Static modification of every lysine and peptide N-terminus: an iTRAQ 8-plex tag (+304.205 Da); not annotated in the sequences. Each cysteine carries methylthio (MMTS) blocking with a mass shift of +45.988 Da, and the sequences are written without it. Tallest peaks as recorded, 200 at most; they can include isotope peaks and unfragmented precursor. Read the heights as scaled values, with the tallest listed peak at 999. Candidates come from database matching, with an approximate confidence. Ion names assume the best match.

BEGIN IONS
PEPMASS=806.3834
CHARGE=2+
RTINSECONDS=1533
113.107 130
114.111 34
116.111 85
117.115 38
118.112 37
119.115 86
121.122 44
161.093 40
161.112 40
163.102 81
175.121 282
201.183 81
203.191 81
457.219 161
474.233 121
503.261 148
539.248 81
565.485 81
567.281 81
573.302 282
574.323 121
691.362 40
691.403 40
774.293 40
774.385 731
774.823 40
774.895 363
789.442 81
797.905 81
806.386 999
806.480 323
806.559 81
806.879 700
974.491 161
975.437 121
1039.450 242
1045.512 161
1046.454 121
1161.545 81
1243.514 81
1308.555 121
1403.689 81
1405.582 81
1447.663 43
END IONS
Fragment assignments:
precursor^2+ 806.386
precursor-64^2+ 774.385
y1 175.121
y5 573.302
b7 1039.450
y10 1045.512
tag reporter 113.107
y4 474.233
tag reporter 119.115
tag reporter 116.111
b2 567.281
tag reporter 121.122
tag reporter 117.115
tag reporter 118.112
tag reporter 114.111
Sequence: M[Oxidation]DATANDVPSDR
How sure: high
Modifications: oxidation on M1 | Elemental formula: C57[13C]7H106N19[15N]O26S | Precursor error: +0.6 ppm | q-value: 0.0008 | Protein: Protein disulfide-isomerase A4 (PDIA4, P13667) | Species: Homo sapiens

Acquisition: Sampled organism(s): Homo sapiens. Conditions of this sample: strain: Calu-3; material: cells. Digestion protease: trypsin. Instrument of acquisition: TripleTOF 5600.